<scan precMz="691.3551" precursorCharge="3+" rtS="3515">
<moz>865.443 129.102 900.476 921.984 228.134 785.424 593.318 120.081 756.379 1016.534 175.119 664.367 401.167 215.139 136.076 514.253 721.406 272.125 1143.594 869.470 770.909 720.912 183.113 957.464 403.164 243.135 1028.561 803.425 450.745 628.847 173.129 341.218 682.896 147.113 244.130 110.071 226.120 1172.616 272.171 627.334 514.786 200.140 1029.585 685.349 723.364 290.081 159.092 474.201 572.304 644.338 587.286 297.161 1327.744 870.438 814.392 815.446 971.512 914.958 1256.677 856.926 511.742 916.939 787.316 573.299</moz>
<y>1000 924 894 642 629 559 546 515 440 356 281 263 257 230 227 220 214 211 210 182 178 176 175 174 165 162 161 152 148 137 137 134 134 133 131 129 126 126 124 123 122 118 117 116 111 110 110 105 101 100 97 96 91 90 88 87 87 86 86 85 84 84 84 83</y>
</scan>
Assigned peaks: 175.12 = y_1 +R; 272.17 = y_2 +P; 593.32 = y_5 +PSH; 297.16 = y_5^2; 756.38 = y_6 +Y; 869.47 = y_7 +L; 1016.53 = y_8 +F; 1172.62 = y_10 +GV; 644.34 = y_11^2 +D; 723.36 = y_13^2 +GT; 272.13 = b_2 +(+57.02)-VD; 401.17 = b_3 +E; 514.25 = b_4 +L; 627.33 = b_5 +L; 957.46 = b_9; 770.91 = y_14-18^2; 129.10 = a_1; 244.13 = a_2; 685.35 = p-18^3; 110.07 = Imm-H; 120.08 = Imm-F; 136.08 = Imm-Y
Rank 1: (+57.02)-VDELLGTDGVFLYPSHPR
How sure: likely

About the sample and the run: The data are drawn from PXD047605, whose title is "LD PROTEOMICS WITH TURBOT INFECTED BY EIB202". Biological source: Scophthalmus maximus. Sample conditions: material: liver lipid droplets; time: 48 hours post-injection; treatment: PBS injection (control). The protein sample was treated with trypsin for digestion. Instrument = Q Exactive HF; fragmentation = HCD.